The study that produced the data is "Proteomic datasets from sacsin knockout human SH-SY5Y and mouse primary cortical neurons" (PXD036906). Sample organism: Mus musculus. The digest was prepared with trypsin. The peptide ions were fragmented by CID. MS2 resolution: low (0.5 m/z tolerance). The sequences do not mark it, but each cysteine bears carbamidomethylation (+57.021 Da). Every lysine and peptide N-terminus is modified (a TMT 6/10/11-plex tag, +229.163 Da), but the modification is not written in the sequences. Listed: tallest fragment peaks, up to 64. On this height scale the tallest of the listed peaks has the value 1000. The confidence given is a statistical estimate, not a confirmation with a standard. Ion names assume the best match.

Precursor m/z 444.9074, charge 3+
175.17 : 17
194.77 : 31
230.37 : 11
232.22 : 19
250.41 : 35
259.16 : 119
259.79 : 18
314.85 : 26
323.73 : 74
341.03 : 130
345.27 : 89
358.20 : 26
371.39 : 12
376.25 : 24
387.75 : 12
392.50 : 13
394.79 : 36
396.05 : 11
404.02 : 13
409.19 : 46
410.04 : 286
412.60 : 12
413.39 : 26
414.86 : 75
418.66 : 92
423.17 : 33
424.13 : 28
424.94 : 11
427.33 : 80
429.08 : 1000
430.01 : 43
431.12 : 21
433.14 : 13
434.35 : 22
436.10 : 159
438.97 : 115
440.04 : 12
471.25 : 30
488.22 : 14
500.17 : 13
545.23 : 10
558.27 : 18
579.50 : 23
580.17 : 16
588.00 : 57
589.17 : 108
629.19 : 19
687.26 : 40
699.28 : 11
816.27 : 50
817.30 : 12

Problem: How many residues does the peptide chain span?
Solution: Its length is 9 residues.

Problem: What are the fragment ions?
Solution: 194.77 (y(3)(2+)) | 323.73 (y(5)(2+)) | 358.20 (b(1)) | 471.25 (b(2)) | 687.26 (b(4)) | 816.27 (b(5)) | 259.16 (y(4)(2+) or y(6)(3+)) | 438.97 (prec-18(3+)) | 817.30 (b(5) 13C)

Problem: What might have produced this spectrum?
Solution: QLSEEERGR (99%)

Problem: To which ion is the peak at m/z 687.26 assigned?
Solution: m/z 687.26 = b(4); the first 4 residues (QLSE), charge 1+.

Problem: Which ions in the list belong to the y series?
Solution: y3 and y5.

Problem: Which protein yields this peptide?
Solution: ER membrane protein complex subunit 10 (Emc10, Q3TAS6), residues 89 to 97.

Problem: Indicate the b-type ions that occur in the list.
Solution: b1, b2, b4 and b5.